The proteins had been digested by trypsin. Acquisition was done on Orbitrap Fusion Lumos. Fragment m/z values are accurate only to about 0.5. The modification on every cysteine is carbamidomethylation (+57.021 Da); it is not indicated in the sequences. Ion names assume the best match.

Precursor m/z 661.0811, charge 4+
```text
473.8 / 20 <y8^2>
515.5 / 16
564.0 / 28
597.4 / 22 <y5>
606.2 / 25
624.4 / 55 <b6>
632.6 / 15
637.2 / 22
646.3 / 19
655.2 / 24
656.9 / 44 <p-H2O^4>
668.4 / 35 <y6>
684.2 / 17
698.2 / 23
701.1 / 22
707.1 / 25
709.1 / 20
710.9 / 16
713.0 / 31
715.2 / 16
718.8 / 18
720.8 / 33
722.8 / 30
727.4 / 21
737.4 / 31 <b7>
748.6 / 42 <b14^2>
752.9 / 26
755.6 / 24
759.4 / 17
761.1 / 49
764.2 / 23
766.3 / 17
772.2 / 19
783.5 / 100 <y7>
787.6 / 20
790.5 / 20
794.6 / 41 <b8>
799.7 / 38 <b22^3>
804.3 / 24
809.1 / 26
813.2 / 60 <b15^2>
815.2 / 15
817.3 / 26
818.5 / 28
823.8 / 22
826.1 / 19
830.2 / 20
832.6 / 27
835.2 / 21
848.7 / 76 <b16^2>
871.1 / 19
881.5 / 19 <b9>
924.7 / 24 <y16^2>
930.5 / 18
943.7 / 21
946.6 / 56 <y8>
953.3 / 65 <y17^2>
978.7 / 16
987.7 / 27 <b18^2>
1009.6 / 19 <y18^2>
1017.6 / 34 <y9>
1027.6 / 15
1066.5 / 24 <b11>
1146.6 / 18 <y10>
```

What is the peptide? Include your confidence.
KAFGGYLGSNAKDWEAYDATHIVK
Confidence: almost certain
Other contenders: none

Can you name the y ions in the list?
y5, y6, y7, y8, y9, y10, y16, y17 and y18.